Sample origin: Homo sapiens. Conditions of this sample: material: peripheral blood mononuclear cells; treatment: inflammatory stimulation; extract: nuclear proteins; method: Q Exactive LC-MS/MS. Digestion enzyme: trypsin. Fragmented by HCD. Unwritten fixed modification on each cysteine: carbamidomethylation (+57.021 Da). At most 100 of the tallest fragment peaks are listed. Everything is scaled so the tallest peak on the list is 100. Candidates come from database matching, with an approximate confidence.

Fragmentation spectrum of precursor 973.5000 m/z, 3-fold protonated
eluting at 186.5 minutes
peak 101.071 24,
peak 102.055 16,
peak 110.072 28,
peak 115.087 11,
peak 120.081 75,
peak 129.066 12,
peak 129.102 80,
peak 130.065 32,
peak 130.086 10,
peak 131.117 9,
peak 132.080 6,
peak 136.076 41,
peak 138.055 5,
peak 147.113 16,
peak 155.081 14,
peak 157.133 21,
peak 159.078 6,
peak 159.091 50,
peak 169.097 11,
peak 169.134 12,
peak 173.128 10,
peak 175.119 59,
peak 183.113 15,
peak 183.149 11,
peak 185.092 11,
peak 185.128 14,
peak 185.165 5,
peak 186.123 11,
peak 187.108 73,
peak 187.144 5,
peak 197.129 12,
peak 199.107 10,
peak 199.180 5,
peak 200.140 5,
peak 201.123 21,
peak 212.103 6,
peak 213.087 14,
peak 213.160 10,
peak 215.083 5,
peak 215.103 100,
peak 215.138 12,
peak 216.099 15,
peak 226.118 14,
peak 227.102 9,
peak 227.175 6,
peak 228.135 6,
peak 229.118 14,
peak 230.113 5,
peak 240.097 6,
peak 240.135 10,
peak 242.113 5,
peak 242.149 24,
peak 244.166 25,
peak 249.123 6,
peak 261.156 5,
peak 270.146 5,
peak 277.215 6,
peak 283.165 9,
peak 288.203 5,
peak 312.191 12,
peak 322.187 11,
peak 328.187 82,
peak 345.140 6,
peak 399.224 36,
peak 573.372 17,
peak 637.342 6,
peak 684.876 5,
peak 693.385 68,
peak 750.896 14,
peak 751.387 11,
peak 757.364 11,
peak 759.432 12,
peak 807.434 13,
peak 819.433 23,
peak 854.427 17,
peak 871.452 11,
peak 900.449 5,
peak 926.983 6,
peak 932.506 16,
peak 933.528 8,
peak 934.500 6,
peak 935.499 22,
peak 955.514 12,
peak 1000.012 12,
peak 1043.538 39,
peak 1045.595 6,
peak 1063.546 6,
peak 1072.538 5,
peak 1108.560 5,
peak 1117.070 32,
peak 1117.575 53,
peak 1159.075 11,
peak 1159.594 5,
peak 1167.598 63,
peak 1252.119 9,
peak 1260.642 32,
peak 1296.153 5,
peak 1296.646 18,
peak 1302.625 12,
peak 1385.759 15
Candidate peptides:
* DVLAWTFSEQQLDLYHGRGEAITLR	secure
Error: +2.0 ppm | Bonds covered: 15 of 24 | Protein's organism: Homo sapiens
Peak annotations:
- y1, 175.119
- y2, 288.203
- y5, 573.372
- y7, 759.432
- y12, 1385.759
- y12^2, 693.385
- y13^2, 750.896
- y14^2, 807.434
- y16^2, 935.499
- y17^2, 1000.012
- y18^2, 1043.538
- y19^2, 1117.070
- y20^2, 1167.598
- y21^2, 1260.642
- y22^2, 1296.153
- b2, 215.103
- b3, 328.187
- b4, 399.224
- y3-H2O^2, 186.123
- y12-NH3^2, 684.876
- y16-NH3^2, 926.983
- y19-NH3^2, 1108.560
- y20-NH3^2, 1159.075
- y21-NH3^2, 1252.119
- a2, 187.108
- int LA-CO, 157.133
- int LA, 185.128
- int VL-CO, 185.165
- int IT-CO, 187.144
- int IT-H2O, 197.129
- int LD-CO, 201.123
- int VL, 213.160
- int IT, 215.138
- int LD, 229.118
- int QL, 242.149
- int TF, 249.123
- int SEQ, 345.140
- immonium Q, 101.071
- immonium E, 102.055
- immonium H, 110.072
- immonium F, 120.081
- immonium Y, 136.076
- immonium W, 159.091
- y19^2 isotope, 1117.575